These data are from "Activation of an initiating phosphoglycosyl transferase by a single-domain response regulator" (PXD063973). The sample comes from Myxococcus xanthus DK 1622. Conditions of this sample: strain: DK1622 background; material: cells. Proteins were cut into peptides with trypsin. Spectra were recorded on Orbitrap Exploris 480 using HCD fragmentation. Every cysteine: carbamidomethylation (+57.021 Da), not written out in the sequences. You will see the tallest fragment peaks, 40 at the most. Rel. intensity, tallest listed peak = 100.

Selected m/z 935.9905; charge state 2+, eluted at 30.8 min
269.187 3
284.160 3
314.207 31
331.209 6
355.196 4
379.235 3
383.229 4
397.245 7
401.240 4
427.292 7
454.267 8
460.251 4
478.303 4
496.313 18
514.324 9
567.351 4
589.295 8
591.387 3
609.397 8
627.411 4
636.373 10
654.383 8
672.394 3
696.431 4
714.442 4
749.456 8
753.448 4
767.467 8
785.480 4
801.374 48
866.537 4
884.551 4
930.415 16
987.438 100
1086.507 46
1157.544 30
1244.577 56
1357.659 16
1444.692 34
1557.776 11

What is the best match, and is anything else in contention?
TLVISLSAVGEPDEEGVR (0.99)

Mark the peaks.
314.207 b3; 331.209 y3; 401.240 int ISLS; 427.292 b4; 460.251 y4; 496.313 b5-H2O; 514.324 b5; 589.295 y5; 609.397 b6-H2O; 627.411 b6; 696.431 b7-H2O; 714.442 b7; 767.467 b8-H2O; 785.480 b8; 801.374 y7; 866.537 b9-H2O; 884.551 b9; 930.415 y8; 987.438 y9; 1086.507 y10; 1157.544 y11; 1244.577 y12; 1357.659 y13; 1444.692 y14; 1557.776 y15